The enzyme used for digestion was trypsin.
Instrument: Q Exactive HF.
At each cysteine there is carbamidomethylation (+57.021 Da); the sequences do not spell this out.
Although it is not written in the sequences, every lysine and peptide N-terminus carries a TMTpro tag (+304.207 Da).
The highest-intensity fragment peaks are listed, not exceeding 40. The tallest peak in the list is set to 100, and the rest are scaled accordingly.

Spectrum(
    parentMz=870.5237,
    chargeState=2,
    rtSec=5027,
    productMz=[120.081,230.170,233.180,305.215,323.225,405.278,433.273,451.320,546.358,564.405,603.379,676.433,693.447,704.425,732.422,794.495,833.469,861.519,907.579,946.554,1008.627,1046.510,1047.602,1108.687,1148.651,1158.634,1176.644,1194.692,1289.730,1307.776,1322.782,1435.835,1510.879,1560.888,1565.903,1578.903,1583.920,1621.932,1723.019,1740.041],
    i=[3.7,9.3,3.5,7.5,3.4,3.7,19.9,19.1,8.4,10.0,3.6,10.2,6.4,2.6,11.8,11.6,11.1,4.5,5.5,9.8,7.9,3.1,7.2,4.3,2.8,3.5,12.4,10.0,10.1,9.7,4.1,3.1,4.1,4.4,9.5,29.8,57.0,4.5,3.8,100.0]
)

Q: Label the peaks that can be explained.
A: 305.215 [cleaved tag], 405.278 [a1], 433.273 [b1], 451.320 [y1], 546.358 [b2], 564.405 [y2], 603.379 [b3], 693.447 [y3], 704.425 [a4], 732.422 [b4], 794.495 [y4], 833.469 [b5], 861.519 [precursor-H2O 2+], 907.579 [y5], 946.554 [b6], 1008.627 [y6], 1047.602 [b7], 1148.651 [a8], 1158.634 [b8-H2O], 1176.644 [b8], 1194.692 [y8], 1289.730 [b9], 1307.776 [y9], 1740.041 [precursor]

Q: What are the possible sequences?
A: QLGETLTELK
Reliability: near certain

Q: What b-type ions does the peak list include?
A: b1, b2, b3, b4, b5, b6, b7, b8 and b9.